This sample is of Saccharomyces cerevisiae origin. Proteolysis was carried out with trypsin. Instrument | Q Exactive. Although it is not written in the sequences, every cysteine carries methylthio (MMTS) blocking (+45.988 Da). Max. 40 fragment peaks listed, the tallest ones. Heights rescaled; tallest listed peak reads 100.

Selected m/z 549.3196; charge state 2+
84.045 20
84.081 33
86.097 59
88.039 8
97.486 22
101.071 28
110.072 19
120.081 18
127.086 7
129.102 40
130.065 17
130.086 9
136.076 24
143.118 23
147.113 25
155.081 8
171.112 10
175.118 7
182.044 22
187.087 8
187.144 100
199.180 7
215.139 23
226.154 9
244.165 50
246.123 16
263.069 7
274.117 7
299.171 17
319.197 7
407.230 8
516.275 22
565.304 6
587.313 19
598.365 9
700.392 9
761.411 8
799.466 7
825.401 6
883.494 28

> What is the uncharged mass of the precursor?
By the relation M = (m/z − 1.00728) × 2, M is 1096.625 Da.

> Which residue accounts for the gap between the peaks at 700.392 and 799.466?
Difference 99.074, in line with valine (V) (residue mass 99.068).

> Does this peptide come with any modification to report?
None.

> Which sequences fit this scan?
GLQVIAGPGTGK - confident, 99%

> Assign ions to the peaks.
147.113: y1
516.275: y6
587.313: y7
700.392: y8
799.466: y9
171.112: b2
299.171: b3
129.102: y1-18
130.086: y1-17
143.118: a2
84.045: Imm-Q-17
84.081: Imm-K-17
86.097: Imm-L/I
101.071: Imm-Q

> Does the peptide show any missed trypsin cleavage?
None were missed.

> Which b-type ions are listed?
b2 and b3.

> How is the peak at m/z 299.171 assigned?
The annotation at m/z 299.171 is b3, which stands for the first 3 residues (GLQ), charge 1+.